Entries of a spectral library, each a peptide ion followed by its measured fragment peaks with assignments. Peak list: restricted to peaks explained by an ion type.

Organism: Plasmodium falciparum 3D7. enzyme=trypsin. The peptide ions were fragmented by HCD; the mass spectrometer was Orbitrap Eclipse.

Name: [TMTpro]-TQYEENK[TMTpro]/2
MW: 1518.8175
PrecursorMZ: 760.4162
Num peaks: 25
136.076 11 imm. Y
305.215 100 cleaved tag
378.268 16 a1
406.263 66 b1
451.321 86 y1
506.327 16 a2
516.311 12 b2-H2O
534.322 63 b2
565.364 56 y2
669.390 30 a3
676.396 9 y3-H2O
694.406 43 y3
697.386 44 b3
751.411 9 parent-H2O++
798.433 20 a4
805.434 11 y4-H2O
823.450 31 y4
826.427 61 b4
955.469 47 b5
986.513 31 y5
1041.517 8 a6
1069.514 25 b6
1096.558 9 y6-H2O
1097.547 14 y6-NH3
1114.570 20 y6
Est. probability: 0.99

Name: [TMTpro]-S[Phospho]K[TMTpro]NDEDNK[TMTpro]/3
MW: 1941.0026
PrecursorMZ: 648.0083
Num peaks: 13
305.214 34 cleaved tag
451.320 19 y1
518.308 25 b4-H3PO4++
565.363 47 y2
615.349 100 parent-H3PO4+++
640.342 18 b6-H3PO4++
680.389 17 y3
697.364 9 b7-H3PO4++
735.905 7 y7++
791.422 13 y4-H2O
809.432 27 y4
924.458 8 y5
1038.500 8 y6
Est. probability: 0.99

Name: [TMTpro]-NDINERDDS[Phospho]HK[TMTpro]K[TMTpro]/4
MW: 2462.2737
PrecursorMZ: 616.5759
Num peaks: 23
110.071 9 imm. H
305.214 29 cleaved tag
419.258 9 b1
442.315 7 y2++
451.320 22 y1
510.845 14 y3++
534.285 46 b2
545.356 11 y4-H3PO4++
581.295 7 b7++
581.796 8 b7++ isotope
592.082 40 parent-H3PO4++++
592.332 100 parent-H3PO4++++ isotope
592.582 51 parent-H3PO4++++ 2nd isotope
638.808 22 b8++
639.309 22 b8++ isotope
647.369 6 b3
673.319 12 b9-H3PO4++
761.411 6 b4
890.449 7 b5
1014.011 10 y11-H2O++
1023.022 28 y11++
1028.536 21 b6-H2O
1276.608 6 b8
Est. probability: 0.99

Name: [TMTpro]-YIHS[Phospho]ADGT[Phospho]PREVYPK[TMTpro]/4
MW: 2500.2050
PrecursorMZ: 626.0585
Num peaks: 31
110.071 96 imm. H
136.076 17 imm. Y
251.150 6 internal IH
254.161 8 internal PR
274.690 12 y2++
305.215 17 cleaved tag
359.715 15 b3++
383.204 5 internal PRE
394.225 31 b4-H3PO4++
429.744 12 b5-H3PO4++
440.284 22 a1
443.214 6 b4++
451.321 24 y1
468.278 100 b1
482.273 6 internal PREV
487.257 13 b6-H3PO4++
515.768 6 b7-H3PO4++
536.246 6 b6++
548.282 6 internal REVY
548.374 51 y2
553.368 14 a2
581.363 93 b2
596.855 96 y7++
606.275 12 b8-H3PO4++
645.336 9 internal PREVY
666.884 15 y9-H3PO4++
711.437 9 y3
718.422 6 b3
724.397 6 y10-H3PO4++
759.917 6 y11-H3PO4++
760.412 8 y11-H3PO4++ isotope
Est. probability: 0.99

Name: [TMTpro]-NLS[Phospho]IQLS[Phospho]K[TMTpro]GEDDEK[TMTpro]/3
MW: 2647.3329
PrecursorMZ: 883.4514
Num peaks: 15
305.214 74 cleaved tag
419.258 50 b1
451.320 100 y1
504.347 9 a2
532.342 21 b2
580.363 35 y2
601.363 38 b3-H3PO4
619.375 10 internal K[TMTpro]GE
695.390 17 y3
714.448 15 b4-H3PO4
810.416 8 y4
842.508 14 b5-H3PO4
955.590 8 b6-H3PO4
979.454 10 y6-NH3
996.479 13 y6
Est. probability: 0.99